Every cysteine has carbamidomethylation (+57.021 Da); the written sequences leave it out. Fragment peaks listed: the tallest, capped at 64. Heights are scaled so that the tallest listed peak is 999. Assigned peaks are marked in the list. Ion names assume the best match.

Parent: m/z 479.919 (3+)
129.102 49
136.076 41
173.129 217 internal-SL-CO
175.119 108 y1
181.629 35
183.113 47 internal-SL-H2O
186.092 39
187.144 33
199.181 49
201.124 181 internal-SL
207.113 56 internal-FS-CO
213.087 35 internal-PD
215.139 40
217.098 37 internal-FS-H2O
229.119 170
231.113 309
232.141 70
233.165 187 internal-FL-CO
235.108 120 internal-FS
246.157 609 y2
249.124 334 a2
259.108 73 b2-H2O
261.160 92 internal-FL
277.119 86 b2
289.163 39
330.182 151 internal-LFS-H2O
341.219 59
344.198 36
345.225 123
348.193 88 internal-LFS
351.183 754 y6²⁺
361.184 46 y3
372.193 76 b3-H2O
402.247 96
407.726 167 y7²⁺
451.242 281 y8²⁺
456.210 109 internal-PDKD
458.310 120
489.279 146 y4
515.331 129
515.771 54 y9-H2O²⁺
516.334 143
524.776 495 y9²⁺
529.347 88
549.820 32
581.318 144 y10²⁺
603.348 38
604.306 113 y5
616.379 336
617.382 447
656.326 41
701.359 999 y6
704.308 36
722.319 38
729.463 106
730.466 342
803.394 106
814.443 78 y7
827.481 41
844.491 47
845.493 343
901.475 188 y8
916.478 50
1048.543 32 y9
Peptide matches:
  EFLFSLPDKDAR | almost certain
Elemental formula: C66H100N16O20
Apparently also in the isolation window: IDLTLLNR (2+), giving 229.12 is b2 | 289.16 is y2 | 402.25 is y3 | 515.33 is y4 | 616.38 is y5 | 729.46 is y6 | 844.49 is y7

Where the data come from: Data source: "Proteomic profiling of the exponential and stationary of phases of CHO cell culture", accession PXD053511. Sample origin: Cricetulus griseus. The sample: strain: CHO-K1GS (non-antibody producing); material: cell pellet; medium: CD FortiCHO with 4 mM L-glutamine; treatment: cycloheximide before harvest; dose: 100 µg/ml for 5 min; time: 96 h (exponential phase). Proteins were digested with trypsin. Fragmentation: HCD; instrument: Orbitrap Eclipse.